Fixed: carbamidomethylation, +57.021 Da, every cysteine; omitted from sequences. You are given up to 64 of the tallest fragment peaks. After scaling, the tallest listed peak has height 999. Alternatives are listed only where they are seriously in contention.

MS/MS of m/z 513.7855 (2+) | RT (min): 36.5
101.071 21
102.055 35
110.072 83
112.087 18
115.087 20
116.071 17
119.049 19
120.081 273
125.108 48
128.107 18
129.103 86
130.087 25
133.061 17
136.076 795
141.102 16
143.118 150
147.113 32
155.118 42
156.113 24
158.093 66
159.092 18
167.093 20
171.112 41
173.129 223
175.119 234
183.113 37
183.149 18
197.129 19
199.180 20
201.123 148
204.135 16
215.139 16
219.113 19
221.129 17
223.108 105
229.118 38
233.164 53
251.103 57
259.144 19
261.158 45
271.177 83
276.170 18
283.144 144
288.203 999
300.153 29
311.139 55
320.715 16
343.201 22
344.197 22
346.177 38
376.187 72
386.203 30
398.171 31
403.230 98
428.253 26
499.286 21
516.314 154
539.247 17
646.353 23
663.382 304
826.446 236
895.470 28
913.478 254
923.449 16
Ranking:
1. LSYFLDLR: 99%
Mods: none
Formula: C49H75N11O13
Error: +1.8 ppm
Explained intensity: 82%
Neutral mass: 1025.556 Da
Order taken from the database: none
Ions assigned: imm. R-NH3 112.087 | imm. F 120.081 | imm. Y 136.076 | y_1-NH3+ 158.093 | a_2+ 173.129 | y_1+ 175.119 | b_2-H2O+ 183.113 | b_2+ 201.123 | int SY-CO 223.108 | int LD 229.118 | int FL-CO 233.164 | int SY 251.103 | int FL 261.158 | y_2-NH3+ 271.177 | int YF-CO 283.144 | y_2+ 288.203 | int YF 311.139 | b_3-H2O+ 346.177 | int FLD 376.187 | y_3-NH3+ 386.203 | int SYF 398.171 | y_3+ 403.230 | y_4-NH3+ 499.286 | y_4+ 516.314 | int YFLD 539.247 | y_5-NH3+ 646.353 | y_5+ 663.382 | y_6+ 826.446 | y_7-H2O+ 895.470 | y_7+ 913.478

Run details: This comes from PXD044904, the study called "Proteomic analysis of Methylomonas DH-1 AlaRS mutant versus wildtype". Organism of origin: Methylomonas sp. Conditions of this sample: strain: DH-1; material: cells; medium: nitrate mineral salts medium with 20% methane. Proteolysis was carried out with trypsin. Precursors were fragmented using HCD; instrument: Q Exactive Plus.